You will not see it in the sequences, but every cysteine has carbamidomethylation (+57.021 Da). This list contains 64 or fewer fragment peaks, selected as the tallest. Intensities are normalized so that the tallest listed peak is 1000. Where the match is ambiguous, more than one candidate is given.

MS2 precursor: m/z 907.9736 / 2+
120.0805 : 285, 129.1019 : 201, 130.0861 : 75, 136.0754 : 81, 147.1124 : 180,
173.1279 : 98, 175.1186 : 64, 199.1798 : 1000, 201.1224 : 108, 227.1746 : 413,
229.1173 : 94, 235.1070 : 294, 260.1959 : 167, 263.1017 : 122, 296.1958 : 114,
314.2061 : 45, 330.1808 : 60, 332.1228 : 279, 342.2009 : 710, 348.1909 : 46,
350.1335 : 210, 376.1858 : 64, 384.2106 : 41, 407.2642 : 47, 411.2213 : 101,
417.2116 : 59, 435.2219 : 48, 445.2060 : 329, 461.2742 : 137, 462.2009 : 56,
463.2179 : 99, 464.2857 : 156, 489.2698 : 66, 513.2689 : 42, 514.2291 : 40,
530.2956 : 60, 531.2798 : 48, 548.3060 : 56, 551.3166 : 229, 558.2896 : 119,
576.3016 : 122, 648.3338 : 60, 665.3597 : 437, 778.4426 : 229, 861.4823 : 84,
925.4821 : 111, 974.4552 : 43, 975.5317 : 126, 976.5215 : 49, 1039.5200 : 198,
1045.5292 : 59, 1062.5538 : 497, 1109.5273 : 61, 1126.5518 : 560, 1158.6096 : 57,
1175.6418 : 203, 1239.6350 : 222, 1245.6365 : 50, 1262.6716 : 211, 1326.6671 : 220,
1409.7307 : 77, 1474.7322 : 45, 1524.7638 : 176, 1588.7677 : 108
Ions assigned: 147.1124 [y1] | 260.1959 [y2] | 407.2642 [y3] | 464.2857 [y4] | 551.3166 [y5] | 665.3597 [y6] | 778.4426 [y7] | 925.4821 [y8] | 1039.5200 [y9] | 1126.5518 [y10] | 1239.6350 [y11] | 1326.6671 [y12] | 1588.7677 [y14] | 227.1746 [b2] | 342.2009 [b3] | 489.2698 [b4] | 576.3016 [b5] | 129.1019 [y1-H2O] | 130.0861 [y1-NH3] | 648.3338 [y6-NH3] | 861.4823 [y8-CH4SO] | 1062.5538 [y10-CH4SO] | 1109.5273 [y10-NH3] | 1175.6418 [y11-CH4SO] | 1262.6716 [y12-CH4SO] | 1409.7307 [y13-CH4SO] | 1524.7638 [y14-CH4SO] | 558.2896 [b5-H2O] | 199.1798 [a2] | 314.2061 [a3] | 461.2742 [a4] | 548.3060 [a5] | 173.1279 [internal-SL-CO] | 201.1224 [internal-SL] | 229.1173 [internal-ID] | 235.1070 [internal-FS] | 263.1017 [internal-DF] | 330.1808 [internal-FSL-H2O] | 332.1228 [internal-DFS-H2O] | 348.1909 [internal-FSL] | 350.1335 [internal-DFS] | 376.1858 [internal-IDF] | 435.2219 [internal-FSLS] | 462.2009 [internal-LSNM(ox)] | 463.2179 [internal-IDFS] | 120.0805 [imm(F)]
Hits:
1) LIDFSLSNM(ox)INSGFLK (almost certain, 99%)
Mods: oxidation on M9
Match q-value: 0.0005
Observed mass: 1813.933 Da

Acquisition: The proteins underwent trypsin digestion.